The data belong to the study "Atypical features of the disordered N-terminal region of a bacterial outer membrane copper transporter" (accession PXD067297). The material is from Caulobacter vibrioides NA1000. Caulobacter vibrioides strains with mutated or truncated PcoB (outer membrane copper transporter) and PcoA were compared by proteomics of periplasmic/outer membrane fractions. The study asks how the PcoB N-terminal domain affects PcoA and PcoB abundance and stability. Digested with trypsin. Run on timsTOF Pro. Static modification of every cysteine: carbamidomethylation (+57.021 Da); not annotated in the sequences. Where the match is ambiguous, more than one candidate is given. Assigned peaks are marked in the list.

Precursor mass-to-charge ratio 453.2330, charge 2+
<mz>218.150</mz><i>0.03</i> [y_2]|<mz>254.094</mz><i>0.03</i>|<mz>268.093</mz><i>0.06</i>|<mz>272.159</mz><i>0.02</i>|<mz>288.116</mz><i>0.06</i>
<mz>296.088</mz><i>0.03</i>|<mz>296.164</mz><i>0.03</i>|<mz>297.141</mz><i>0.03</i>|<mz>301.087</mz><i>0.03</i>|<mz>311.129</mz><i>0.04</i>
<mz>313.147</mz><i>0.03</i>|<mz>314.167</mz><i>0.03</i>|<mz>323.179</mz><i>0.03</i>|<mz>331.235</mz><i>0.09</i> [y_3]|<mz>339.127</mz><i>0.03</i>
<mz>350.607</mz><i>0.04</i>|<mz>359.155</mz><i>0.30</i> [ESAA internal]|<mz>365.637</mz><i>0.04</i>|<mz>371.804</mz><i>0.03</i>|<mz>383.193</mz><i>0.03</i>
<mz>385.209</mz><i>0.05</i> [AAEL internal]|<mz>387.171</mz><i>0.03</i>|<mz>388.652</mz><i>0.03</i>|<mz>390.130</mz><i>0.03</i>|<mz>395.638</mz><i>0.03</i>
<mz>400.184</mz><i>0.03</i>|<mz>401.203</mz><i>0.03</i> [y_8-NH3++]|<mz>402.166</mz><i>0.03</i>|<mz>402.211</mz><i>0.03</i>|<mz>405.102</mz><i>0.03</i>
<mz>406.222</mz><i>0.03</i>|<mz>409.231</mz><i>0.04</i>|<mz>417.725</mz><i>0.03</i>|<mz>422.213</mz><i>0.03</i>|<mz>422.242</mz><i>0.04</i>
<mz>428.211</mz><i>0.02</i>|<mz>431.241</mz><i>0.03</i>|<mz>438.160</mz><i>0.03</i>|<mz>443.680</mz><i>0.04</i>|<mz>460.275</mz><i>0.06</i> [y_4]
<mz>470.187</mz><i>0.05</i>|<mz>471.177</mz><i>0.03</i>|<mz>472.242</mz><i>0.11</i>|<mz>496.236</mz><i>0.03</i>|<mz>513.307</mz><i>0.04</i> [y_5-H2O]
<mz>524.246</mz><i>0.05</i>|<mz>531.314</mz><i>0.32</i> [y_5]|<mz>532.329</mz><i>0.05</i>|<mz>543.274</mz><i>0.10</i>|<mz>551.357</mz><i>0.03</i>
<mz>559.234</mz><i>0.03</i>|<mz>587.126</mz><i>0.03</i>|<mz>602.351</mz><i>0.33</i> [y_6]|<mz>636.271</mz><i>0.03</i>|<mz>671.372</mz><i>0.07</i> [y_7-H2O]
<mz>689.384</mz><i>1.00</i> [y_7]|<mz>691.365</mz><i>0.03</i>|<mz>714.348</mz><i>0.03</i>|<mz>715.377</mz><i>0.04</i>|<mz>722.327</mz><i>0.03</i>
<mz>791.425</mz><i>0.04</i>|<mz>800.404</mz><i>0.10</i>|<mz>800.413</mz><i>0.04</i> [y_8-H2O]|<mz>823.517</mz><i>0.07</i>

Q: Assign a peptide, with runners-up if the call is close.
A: {"SESAAELAK": 0.99}

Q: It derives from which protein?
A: Aminoacyl-histidine dipeptidase (CCNA_03127, A0A0H3CE08), residues 298 to 306.

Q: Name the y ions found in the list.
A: y2, y3, y4, y5, y6 and y7.